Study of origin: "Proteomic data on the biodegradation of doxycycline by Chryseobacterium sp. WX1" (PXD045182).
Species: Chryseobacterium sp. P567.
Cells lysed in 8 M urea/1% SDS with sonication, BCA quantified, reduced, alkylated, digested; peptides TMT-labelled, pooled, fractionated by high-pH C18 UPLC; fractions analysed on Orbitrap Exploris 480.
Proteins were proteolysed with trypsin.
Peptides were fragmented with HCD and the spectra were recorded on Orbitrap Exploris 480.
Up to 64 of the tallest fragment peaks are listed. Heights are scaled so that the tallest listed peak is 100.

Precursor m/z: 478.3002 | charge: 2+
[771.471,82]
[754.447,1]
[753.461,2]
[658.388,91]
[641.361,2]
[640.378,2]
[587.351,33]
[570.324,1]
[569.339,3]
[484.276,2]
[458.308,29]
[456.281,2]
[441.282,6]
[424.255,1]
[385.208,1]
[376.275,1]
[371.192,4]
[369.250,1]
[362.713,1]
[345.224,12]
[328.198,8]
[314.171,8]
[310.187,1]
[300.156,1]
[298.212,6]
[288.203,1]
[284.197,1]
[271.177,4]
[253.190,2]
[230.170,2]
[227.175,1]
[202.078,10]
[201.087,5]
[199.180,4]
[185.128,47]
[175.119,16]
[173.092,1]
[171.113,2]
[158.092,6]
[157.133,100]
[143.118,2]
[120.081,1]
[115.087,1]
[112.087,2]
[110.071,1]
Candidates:
- AIIAELGLR 99%
Modified residues: none; Calculated mass: 954.5862 Da; Error: -0.4 ppm; Share of listed intensity explained: 95%; Observed mass: 954.586 Da; Order taken from the database: A1-I2
Explained peaks: 112.087 imm R-17; 143.118 internal LG-28; 157.133 a2; 158.092 y1-17; 171.113 internal LG; 173.092 internal AE-28; 175.119 y1; 185.128 b2; 199.180 internal II-28; 201.087 internal AE; 227.175 internal II; 271.177 y2-17; 284.197 internal LGL; 288.203 y2; 298.212 b3; 300.156 internal ELG; 314.171 internal IAE; 328.198 y3-17; 345.224 y3; 369.250 b4; 371.192 internal AELG; 441.282 y4-17; 458.308 y4; 569.339 y5-18; 570.324 y5-17; 587.351 y5; 640.378 y6-18; 641.361 y6-17; 658.388 y6; 753.461 y7-18; 754.447 y7-17; 771.471 y7